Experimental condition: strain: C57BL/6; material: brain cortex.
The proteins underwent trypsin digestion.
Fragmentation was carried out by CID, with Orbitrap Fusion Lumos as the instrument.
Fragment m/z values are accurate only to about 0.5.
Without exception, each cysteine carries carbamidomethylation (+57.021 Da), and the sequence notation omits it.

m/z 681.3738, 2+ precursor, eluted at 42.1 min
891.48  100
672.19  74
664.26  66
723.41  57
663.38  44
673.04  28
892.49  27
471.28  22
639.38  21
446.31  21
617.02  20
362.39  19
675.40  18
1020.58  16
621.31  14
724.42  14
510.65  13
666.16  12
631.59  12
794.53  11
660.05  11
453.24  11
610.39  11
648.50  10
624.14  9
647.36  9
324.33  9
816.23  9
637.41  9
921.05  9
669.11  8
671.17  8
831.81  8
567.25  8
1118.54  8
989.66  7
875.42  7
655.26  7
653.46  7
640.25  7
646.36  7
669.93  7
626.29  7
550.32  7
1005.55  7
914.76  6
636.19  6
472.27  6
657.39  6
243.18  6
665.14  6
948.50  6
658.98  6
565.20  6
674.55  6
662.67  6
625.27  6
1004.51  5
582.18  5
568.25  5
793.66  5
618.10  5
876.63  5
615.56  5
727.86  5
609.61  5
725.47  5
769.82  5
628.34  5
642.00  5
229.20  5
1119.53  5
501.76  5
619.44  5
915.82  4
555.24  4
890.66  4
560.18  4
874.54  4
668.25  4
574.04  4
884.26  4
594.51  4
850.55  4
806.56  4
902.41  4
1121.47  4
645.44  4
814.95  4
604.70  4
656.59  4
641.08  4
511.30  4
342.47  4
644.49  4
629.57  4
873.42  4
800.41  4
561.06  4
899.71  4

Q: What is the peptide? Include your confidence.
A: ELVEPAPPGPLSR, high

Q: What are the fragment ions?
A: 243.18 (b2), 324.33 (b3-H2O), 362.39 (y7^2+), 446.31 (y9^2+), 453.24 (b4-H2O), 471.28 (b4), 472.27 (y4), 550.32 (b5-H2O), 617.02 (y12^2+), 621.31 (b6-H2O), 626.29 (y6), 639.38 (b6), 640.25 (b6 M+1), 672.19 (prec-H2O^2+), 723.41 (y7), 724.42 (y7 M+1), 794.53 (y8), 874.54 (y9-NH3), 891.48 (y9), 892.49 (y9 M+1), 1020.58 (y10)